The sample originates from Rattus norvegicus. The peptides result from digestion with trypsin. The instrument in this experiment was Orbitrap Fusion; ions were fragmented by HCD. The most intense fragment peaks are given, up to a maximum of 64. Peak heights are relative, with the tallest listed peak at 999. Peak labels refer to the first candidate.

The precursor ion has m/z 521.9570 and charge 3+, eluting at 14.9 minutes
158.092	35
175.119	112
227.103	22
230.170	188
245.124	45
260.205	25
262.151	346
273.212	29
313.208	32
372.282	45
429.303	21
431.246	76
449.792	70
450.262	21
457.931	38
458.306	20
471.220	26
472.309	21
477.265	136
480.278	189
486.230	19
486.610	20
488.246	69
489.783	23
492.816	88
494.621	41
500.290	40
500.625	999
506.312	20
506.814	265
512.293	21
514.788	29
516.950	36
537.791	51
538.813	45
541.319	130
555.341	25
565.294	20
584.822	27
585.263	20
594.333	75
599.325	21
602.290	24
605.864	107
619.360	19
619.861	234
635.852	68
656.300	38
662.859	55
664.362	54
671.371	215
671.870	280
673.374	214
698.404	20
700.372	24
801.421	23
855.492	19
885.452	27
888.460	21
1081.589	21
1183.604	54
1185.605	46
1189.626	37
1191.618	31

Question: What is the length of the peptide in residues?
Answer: 9 residues.

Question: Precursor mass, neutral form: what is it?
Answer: Take the m/z, subtract 1.00728, multiply what remains by 3, and you get 1562.849 Da.

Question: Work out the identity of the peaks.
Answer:
- 158.092: y1-NH3
- 175.119: y1
- 230.170: intact tag
- 245.124: y2-NH3
- 262.151: y2
- 471.220: y4-NH3
- 480.278: y6++
- 488.246: y4
- 500.625: prec-CH4SO+++
- 537.791: y7++
- 538.813: b5++
- 541.319: b3-CH4SO
- 585.263: y5-NH3
- 594.333: y8++
- 602.290: y5

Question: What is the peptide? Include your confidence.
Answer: [+229.1629]-M[+15.9949]LDK[+229.1629]NPESR, high, 99%

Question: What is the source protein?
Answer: Calcium/calmodulin-dependent protein kinase kinase 2 (Camkk2, O88831), residues 425 to 433.

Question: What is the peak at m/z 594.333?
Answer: The peak at m/z 594.333 belongs to y8++, i.e. the last 8 residues (LDKNPESR), charge 2+.